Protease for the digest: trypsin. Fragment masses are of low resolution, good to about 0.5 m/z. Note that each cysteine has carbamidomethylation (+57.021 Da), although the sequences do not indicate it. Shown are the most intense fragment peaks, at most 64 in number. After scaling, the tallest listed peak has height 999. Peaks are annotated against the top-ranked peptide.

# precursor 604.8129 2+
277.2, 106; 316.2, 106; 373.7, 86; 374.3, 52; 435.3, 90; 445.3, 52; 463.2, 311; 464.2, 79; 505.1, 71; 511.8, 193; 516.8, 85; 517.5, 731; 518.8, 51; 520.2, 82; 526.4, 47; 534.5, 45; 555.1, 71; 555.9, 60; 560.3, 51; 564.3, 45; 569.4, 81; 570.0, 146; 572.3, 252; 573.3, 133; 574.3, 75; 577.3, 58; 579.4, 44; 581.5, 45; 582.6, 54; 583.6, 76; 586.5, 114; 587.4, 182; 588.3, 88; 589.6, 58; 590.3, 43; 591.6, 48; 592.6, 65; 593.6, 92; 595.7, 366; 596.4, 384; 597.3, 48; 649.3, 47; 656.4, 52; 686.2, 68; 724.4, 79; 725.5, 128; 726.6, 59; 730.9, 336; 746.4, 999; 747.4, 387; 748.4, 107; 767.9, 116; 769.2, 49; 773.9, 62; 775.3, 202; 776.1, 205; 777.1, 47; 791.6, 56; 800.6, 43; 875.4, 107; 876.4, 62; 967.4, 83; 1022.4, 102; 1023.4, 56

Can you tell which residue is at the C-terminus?
Residue: lysine (K).

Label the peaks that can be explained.
649.3: y(7), 746.4: y(8) +P, 373.7: y(8)++, 875.4: y(9) +E, 1022.4: y(10) +F, 511.8: y(10)++, 463.2: b(4), 560.3: b(5) +P, 775.3: b(8) +GGT, 445.3: b(4)-H2O, 316.2: b(3)-H2O or y(7)-H2O++, 595.7: precursor-H2O++, 464.2: b(4) iso1, 747.4: y(8) iso1, 876.4: y(9) iso1, 1023.4: y(10) iso1

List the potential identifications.
VSFEPGGTSSLK
Confidence in the match: confident, 99%
Close rivals: none

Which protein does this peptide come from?
CUB domain-containing protein (A0A8W8LV47), residues 74 to 85 (shared; other genes: 2).